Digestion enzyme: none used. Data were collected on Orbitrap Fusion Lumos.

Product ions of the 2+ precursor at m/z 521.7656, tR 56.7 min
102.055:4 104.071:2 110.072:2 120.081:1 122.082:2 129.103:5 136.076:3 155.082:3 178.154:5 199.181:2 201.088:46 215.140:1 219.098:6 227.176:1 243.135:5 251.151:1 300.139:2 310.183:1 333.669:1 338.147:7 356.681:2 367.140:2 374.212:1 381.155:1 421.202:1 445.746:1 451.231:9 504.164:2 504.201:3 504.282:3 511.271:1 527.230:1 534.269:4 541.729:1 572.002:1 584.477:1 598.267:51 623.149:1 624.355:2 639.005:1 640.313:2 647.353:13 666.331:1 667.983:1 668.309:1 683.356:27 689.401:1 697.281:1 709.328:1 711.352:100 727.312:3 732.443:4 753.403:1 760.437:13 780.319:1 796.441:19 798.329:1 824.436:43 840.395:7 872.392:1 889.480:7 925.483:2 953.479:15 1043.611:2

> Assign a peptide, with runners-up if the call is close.
AEHLM[Oxidation]LLEA
Est. probability: 0.99

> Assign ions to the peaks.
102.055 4 imm. E
104.071 2 ?
110.072 2 imm. H
120.081 1 ?
122.082 2 ?
129.103 5 ?
136.076 3 ?
155.082 3 ?
178.154 5 ?
199.181 2 internal LL-CO
201.088 46 b2
215.140 1 internal LE-CO
219.098 6 y2
227.176 1 internal LL
243.135 5 internal LE
251.151 1 internal HL
300.139 2 ?
310.183 1 ?
333.669 1 ?
338.147 7 b3
356.681 2 ?
367.140 2 ?
374.212 1 internal LM[Oxidation]L
381.155 1 ?
421.202 1 ?
445.746 1 ?
451.231 9 b4
504.164 2 ?
504.201 3 ?
504.282 3 ?
511.271 1 internal HLM[Oxidation]L
527.230 1 internal EHLM[Oxidation]
534.269 4 b5-CH4SO
541.729 1 ?
572.002 1 ?
584.477 1 ?
598.267 51 b5
623.149 1 ?
624.355 2 ?
639.005 1 ?
640.313 2 ?
647.353 13 b6-CH4SO
666.331 1 ?
667.983 1 ?
668.309 1 ?
683.356 27 a6
689.401 1 ?
697.281 1 ?
709.328 1 ?
711.352 100 b6
727.312 3 ?
732.443 4 ?
753.403 1 ?
760.437 13 b7-CH4SO
780.319 1 ?
796.441 19 a7
798.329 1 ?
824.436 43 b7
840.395 7 ?
872.392 1 ?
889.480 7 b8-CH4SO
925.483 2 a8
953.479 15 b8
1043.611 2 ?

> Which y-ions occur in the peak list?
y2.

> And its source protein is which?
DDB1- and CUL4-associated factor 6 (DCAF6, Q58WW2), residues 751 to 759.

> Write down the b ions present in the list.
b2, b3, b4, b5, b6, b7 and b8.